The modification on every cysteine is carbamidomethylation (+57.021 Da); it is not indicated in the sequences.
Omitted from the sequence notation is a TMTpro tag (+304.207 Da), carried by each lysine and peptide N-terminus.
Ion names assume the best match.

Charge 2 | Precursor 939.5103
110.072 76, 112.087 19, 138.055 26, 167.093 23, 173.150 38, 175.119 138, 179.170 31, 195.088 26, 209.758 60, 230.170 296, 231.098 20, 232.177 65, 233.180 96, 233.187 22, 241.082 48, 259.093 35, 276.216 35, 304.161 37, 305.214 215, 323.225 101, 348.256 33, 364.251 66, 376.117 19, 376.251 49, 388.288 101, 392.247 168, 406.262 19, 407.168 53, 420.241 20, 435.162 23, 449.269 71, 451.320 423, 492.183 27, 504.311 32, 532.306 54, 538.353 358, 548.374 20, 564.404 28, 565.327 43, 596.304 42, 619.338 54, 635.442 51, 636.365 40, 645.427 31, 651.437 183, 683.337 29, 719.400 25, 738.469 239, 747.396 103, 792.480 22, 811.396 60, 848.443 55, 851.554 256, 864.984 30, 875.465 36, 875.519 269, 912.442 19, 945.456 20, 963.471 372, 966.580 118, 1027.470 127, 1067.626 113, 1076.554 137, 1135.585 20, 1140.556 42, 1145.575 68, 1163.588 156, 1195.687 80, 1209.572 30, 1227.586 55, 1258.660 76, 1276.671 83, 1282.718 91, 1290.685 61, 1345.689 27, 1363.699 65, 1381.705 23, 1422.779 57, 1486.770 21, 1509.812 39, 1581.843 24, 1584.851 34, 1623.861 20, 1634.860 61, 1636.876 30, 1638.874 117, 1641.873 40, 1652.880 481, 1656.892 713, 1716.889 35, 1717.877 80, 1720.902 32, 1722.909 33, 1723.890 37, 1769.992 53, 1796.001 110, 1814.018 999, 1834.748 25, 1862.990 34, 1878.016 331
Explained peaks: {"cleaved tag": 305.214, "a1": 364.251, "b1": 392.247, "b2": 449.269, "y1": 451.320, "b3-CH4SO": 532.306, "y2": 538.353, "b3": 596.304, "b4-CH4SO": 619.338, "y3": 651.437, "b4": 683.337, "y4": 738.469, "b5-CH4SO": 747.396, "b5": 811.396, "b6-CH4SO": 848.443, "y5": 851.554, "b6": 912.442, "b7-CH4SO": 963.471, "y6": 966.580, "b7": 1027.470, "y7": 1067.626, "b8-CH4SO": 1076.554, "b8": 1140.556, "b9-CH4SO": 1163.588, "y8": 1195.687, "b9-H2O": 1209.572, "b9": 1227.586, "b10-CH4SO": 1276.671, "y9": 1282.718, "b11-CH4SO": 1363.699, "y11-CH4SO": 1422.779, "y11": 1486.770, "p": 1878.016}
Best candidate: SGM[+15.9949]SQTDLSLSK
Estimated confidence: 99%
Runners-up: n/a
Formula: C66[13C]14H138N16[15N]4O28S | Intensity explained: 44% | Protein match: Serpin B6 (SERPINB6, P35237) | Location: 303-314 | Taxon: Homo sapiens | Peptide ends: one end was not made by the enzyme | Order not shown by the fragments: none

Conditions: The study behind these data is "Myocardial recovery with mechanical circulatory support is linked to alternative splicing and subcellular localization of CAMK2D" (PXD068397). Taxon: Homo sapiens. Proteolytic enzyme: trypsin. Spectra from Q Exactive HF-X. These are deconvoluted peaks, so an ion of higher charge, the precursor included, can appear at its 1+ m/z.